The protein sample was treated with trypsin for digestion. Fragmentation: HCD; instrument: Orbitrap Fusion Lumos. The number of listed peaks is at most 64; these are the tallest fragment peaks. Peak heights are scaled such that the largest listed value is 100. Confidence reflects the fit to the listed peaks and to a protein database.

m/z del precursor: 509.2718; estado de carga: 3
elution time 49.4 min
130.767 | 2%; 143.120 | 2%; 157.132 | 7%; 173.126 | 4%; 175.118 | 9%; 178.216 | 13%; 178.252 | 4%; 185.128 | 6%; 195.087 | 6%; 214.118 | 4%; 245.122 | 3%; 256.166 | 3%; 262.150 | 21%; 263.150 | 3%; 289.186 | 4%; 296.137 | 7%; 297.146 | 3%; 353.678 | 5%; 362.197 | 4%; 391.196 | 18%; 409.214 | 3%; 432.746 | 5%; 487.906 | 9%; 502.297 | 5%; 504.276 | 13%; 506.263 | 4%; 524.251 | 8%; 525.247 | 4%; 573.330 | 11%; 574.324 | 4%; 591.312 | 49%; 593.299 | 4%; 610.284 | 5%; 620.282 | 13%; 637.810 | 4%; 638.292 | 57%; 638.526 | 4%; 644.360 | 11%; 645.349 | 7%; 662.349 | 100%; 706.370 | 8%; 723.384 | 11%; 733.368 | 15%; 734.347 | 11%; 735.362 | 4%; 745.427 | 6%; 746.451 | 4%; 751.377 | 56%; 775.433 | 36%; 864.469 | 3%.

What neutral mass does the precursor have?
In daltons, 1524.794, from (m/z − 1.00728) × 3.

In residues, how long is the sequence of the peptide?
Peptide length = 14 residues.

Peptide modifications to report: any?
No modification to report.

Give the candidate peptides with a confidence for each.
#1 GHTLDNILASIESR (99%)

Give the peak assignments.
internal-LA-CO = 157.132, y1 = 175.118, internal-LA = 185.128, b2 = 195.087, y2-NH3 = 245.122, y2 = 262.150, b3 = 296.137, y3 = 391.196, b4 = 409.214, y4 = 504.276, b5 = 524.251, y5 = 591.312, b6-H2O = 620.282, b6 = 638.292, y6 = 662.349, a7 = 723.384, b7-H2O = 733.368, b7-NH3 = 734.347, b7 = 751.377, y7 = 775.433, b8 = 864.469

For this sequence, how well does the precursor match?
That is an error of +2.6 ppm, since the calculated m/z is 509.2705.

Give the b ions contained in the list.
b2, b3, b4, b5, b6, b7 and b8.

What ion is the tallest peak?
m/z 662.349 is identified as y6, representing the last 6 residues (ASIESR), charge 1+.

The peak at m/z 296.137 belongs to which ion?
m/z 296.137 is assigned as b3, that is, the first 3 residues (GHT), charge 1+.